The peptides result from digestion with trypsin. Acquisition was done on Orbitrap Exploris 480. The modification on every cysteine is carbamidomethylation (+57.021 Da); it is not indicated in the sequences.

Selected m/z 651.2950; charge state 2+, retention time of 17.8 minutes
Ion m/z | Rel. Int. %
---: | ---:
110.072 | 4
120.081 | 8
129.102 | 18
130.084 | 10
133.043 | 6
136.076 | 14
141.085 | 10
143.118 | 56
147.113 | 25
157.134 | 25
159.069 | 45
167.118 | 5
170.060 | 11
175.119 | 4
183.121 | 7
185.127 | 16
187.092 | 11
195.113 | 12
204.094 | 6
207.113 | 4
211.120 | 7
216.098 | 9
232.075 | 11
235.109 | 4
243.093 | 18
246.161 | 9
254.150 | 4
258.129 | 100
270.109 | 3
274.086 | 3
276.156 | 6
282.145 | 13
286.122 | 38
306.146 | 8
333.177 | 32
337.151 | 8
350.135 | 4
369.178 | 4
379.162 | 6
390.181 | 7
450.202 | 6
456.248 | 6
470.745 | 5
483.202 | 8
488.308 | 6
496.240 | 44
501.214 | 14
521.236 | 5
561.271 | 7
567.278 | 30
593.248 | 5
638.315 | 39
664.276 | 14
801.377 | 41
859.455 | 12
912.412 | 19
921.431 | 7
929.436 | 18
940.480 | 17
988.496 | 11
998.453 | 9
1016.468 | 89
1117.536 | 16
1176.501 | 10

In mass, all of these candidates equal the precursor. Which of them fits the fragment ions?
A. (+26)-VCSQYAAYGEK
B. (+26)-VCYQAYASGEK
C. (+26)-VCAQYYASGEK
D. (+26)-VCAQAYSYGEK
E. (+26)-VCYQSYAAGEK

Answer: A, (+26)-VCSQYAAYGEK. A count of matched b and y ions gives 13 for A, 6 for B, 6 for C, 7 for D and 8 for E.

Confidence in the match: 90%
Assignments: y1 +K (147.113); y2 +E (276.156); y3 +G (333.177); y4 +Y (496.240); y5 +A (567.278); y6 +A (638.315); y7 +Y (801.377); y8 +Q (929.436); y9 +S (1016.468); y10 +C (1176.501); b2 +(+26)-VC (286.122); b4 +SQ (501.214); b5 +Y (664.276); y1-H2O (129.102); y1-NH3 (130.084); y8-NH3 (912.412); y9-H2O (998.453); b4-H2O (483.202); a2 (258.129); internal YA-CO (207.113); internal SQ (216.098); internal YA (235.109); internal YAA (306.146); internal YGE (350.135); internal SQY (379.162); internal SQYA (450.202); Imm-C(cam) (133.043); Imm-Y (136.076)